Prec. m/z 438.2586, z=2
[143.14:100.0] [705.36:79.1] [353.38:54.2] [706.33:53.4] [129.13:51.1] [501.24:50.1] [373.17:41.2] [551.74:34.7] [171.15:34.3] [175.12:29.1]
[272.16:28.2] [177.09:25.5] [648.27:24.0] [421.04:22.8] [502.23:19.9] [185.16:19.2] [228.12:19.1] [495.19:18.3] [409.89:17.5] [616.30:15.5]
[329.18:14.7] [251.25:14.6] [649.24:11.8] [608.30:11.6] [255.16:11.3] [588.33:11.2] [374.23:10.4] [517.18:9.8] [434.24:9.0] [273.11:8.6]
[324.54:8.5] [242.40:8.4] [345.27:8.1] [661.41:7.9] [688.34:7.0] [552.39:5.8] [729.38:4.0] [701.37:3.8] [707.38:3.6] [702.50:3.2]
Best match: GLGFKTPR
Estimated probability: 0.99
Modifications: none
Bond coverage: 7 of 7
Measured neutral mass: 874.503 Da
Termini: one end was not made by the enzyme
Residues the ladder does not order: none
Peak identities:
143.14  a2
171.15  b2
175.12  y1
228.12  b3
251.25  y4++
255.16  y2-NH3
272.16  y2
353.38  y6++
373.17  y3
374.23  y3 iso1
409.89  y7++
501.24  y4
502.23  y4 iso1
648.27  y5
649.24  y5 iso1
688.34  y6-NH3
701.37  b7
705.36  y6

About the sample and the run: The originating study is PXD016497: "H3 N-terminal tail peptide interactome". The material is from Xenopus laevis. Digestion of the proteins employed trypsin. The instrument in this experiment was Orbitrap Fusion; ions were fragmented by HCD. Fragment masses are of low resolution, good to about 0.5 m/z.